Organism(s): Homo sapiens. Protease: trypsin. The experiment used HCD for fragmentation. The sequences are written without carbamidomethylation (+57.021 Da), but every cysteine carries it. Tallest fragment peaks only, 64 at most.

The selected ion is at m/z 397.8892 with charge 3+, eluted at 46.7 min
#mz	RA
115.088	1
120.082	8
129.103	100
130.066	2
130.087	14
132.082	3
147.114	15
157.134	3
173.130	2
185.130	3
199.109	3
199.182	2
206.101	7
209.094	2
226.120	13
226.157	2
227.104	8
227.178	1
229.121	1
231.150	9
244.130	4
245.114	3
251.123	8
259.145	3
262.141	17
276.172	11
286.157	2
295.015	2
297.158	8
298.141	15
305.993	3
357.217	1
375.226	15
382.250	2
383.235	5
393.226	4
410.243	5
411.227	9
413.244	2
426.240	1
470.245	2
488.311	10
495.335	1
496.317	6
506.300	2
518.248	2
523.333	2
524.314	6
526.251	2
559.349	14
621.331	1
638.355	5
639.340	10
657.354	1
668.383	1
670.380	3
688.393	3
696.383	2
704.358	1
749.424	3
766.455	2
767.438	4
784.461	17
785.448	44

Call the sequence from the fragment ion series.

Taking the precursor at m/z 397.8892 with its charge of 3+, we get a neutral mass of 1190.646 Da.

From the C-terminus, the y series, with water plus one proton (19.018) as its origin:
y1 147.114: +128.096 = K
y2 262.141: +115.027 = D
y3 375.226: +113.085 = L/I
y4 488.311: +113.085 = L/I
y5 559.349: +71.038 = A
y6 688.393: +129.044 = perhaps E
y7 785.448: +97.055 = P
Beyond the last y ion, up to the whole peptide (MH+): 406.21 = residues left unassigned

These singly charged ions give only part of the sequence: [406.21 Da]P[129.044 Da]ALLDK. I and L are not distinguished.

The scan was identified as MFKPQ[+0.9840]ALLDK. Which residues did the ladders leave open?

MFK accounts for the 406.21 gap (calc. 406.204).
Q[+0.9840] accounts for the 129.044 gap (calc. 129.043).
The peptide's calculated mass is 1190.637 Da.

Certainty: 0.99
Fragment ions: 129.103 is y1-H2O | 785.448 is y7 | 262.141 is y2 | 375.226 is y3 | 298.141 is internal PQ[+0.9840]A | 147.114 is y1 | 130.087 is y1-NH3 | 559.349 is y5 | 639.340 is internal PQ[+0.9840]ALLD | 488.311 is y4 | 411.227 is internal PQ[+0.9840]AL | 251.123 is a2 | 120.082 is imm F | 524.314 is internal PQ[+0.9840]ALL | 244.130 is y2-H2O | 393.226 is y7(2+) | 767.438 is y7-H2O | 670.380 is y6-H2O | 688.393 is y6 | 245.114 is y2-NH3 | 413.244 is internal ALLD | 357.217 is y3-H2O | 426.240 is internal KPQ[+0.9840]A